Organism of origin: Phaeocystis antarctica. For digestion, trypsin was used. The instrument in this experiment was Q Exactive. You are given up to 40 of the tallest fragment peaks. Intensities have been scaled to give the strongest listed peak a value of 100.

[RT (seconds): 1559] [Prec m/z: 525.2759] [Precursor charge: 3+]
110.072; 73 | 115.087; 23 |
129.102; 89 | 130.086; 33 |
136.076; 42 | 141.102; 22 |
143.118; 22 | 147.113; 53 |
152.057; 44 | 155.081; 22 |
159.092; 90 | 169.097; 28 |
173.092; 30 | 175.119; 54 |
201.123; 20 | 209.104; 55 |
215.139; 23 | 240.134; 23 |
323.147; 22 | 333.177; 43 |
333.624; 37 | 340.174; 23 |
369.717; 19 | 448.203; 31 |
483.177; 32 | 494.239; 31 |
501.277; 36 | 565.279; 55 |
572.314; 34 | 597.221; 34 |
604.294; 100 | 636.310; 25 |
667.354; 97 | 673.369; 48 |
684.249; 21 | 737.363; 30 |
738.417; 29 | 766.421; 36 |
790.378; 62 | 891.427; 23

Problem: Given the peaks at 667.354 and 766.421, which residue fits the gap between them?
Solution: That is a gap of 99.067, so it matches valine (V) (residue mass 99.068).

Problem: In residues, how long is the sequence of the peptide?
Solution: Length: 15 residues.

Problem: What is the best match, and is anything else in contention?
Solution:
1) VERPGQVATAATM(ox)AR (0.99)

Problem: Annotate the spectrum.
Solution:
175.119 y1
201.123 a2
494.239 y4
501.277 y5-CH4SO
565.279 y5
572.314 y6-CH4SO
636.310 y6
667.354 b6
673.369 y7-CH4SO
737.363 y7
766.421 b7

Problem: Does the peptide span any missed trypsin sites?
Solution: No site was missed.

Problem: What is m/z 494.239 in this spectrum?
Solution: mz=494.239; ion=y4; description=the last 4 residues (TMAR), charge 1+